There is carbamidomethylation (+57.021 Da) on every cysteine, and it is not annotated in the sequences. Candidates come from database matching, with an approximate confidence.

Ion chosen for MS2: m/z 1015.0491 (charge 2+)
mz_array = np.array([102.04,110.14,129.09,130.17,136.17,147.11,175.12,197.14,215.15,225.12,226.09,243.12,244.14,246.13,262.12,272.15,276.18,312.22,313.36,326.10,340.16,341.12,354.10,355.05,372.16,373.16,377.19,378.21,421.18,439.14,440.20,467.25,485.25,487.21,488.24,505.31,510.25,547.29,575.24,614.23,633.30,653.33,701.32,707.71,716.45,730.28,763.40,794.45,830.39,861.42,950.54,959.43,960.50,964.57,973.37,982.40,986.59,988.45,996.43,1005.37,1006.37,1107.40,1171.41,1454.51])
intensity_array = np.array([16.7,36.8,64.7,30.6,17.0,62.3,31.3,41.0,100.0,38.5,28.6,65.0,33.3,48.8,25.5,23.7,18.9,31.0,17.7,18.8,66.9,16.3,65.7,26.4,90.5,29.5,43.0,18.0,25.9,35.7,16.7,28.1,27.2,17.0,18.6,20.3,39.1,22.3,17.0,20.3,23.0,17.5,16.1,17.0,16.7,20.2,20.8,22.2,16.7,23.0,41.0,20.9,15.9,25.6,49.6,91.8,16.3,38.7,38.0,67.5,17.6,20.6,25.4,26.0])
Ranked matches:
#1 KVAYLPQQLPQAEGMTVR | 0.90
PTMs: none; Calculated mass: 2028.0826 Da; Precursor error: +0.5 ppm; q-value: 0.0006; Measured neutral mass: 2028.084 Da; Residues whose order the peaks leave open: K1-L5, P6-L9, P10-Q11, A12-V17
Ions assigned: 136.17 is immonium Y, 175.12 is y1, 488.24 is y4-H2O, 547.29 is a5, 575.24 is b5, 763.40 is y7, 988.45 is y9, 1454.51 is y13

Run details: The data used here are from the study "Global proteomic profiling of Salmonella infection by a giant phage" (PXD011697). The sample comes from Salmonella phage SPN3US. The sample: material: cells; medium: M9CA medium with glucose. Protease: trypsin. The spectra were recorded on Orbitrap Fusion Lumos. Fragment m/z values are accurate only to about 0.5.